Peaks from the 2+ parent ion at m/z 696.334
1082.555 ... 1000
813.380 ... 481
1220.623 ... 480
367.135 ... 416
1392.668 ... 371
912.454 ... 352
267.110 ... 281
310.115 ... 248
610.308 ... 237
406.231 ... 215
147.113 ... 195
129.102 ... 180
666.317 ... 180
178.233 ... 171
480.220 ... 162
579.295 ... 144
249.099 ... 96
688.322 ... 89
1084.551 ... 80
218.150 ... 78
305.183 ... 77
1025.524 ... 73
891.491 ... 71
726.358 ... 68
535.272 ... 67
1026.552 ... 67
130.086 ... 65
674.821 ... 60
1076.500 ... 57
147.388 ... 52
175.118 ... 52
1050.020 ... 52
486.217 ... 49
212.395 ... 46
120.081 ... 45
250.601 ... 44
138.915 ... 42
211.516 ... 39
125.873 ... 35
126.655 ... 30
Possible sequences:
  [+43.0058]-EHGLVFMETSAK, strong, 90%
Chemical formula: C60H94N16O20S; Backbone bonds with an ion: 11 of 11; Observed mass: 1390.653 Da; Stretches of unproven order: none
Interpreted peaks: F immonium = 120.081, y_1-H2O = 129.102, y_1-NH3 = 130.086, y_1 = 147.113, y_2 = 218.150, y_3 = 305.183, b_2 = 310.115, b_3 = 367.135, y_4 = 406.231, b_4 = 480.220, y_5 = 535.272, b_5 = 579.295, y_11 2+ = 610.308, y_6 = 666.317, b_6 = 726.358, y_7 = 813.380, y_8 = 912.454, y_9 = 1025.524, y_10 = 1082.555

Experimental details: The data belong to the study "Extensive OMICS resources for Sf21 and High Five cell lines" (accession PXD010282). Species in the dataset: Spodoptera frugiperda and Trichoplusia ni. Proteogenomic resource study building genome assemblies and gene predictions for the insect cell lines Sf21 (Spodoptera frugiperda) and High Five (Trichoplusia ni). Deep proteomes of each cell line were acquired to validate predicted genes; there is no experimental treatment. The sample: strain: High Five; material: cells; extract: tryptic peptides, high pH reversed-phase prefractionated; method: MaxQuant Andromeda peak list, HCD FTMS. Proteins were cut into peptides with trypsin. Where isotope peaks gave a fragment's charge, it was converted to its singly charged m/z.